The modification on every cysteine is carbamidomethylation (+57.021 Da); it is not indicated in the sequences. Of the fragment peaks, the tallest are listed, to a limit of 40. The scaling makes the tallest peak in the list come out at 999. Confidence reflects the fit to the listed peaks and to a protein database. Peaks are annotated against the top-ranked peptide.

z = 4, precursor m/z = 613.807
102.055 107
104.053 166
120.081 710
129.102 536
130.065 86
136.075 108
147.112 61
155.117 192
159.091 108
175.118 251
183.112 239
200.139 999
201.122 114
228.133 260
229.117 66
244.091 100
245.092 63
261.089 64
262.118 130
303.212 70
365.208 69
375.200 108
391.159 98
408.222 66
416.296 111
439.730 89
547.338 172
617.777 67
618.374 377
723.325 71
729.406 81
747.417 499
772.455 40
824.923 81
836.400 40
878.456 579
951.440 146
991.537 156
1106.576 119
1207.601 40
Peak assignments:
- 175.12: y1 +R
- 303.21: y2 +K
- 416.30: y3 +L
- 547.34: y4 +M
- 618.37: y5 +A
- 747.42: y6 +E
- 878.46: y7 +M
- 439.73: y7²⁺
- 991.54: y8 +I
- 1106.58: y9 +D
- 1207.60: y10 +T
- 824.92: y14²⁺
- 228.13: b2 +NL
- 375.20: b3 +F
- 729.41: y6-H2O
- 365.21: y6-H2O²⁺
- 200.14: a2
- 201.12: DI-CO internal
- 229.12: DI internal
- 244.09: N[+0.9840]Q internal
- 261.09: ME internal
- 391.16: FN[+0.9840]Q internal
- 102.06: immonium E
- 104.05: immonium M
- 120.08: immonium F
- 159.09: immonium W
Rank 1: NLFN[+0.9840]QWKQNATDIMEAMLKR
Match probability: 0.50
Runners-up: NLFNQ[+0.9840]WKQNATDIMEAMLKR, 0.30; NLFNQWKQN[+0.9840]ATDIMEAMLKR, 0.05; NLFNQWKQ[+0.9840]NATDIMEAMLKR, 0.05
Species: Homo sapiens

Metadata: The sample was sourced from Homo sapiens. Cleavage enzyme: trypsin. The method of fragmentation was HCD.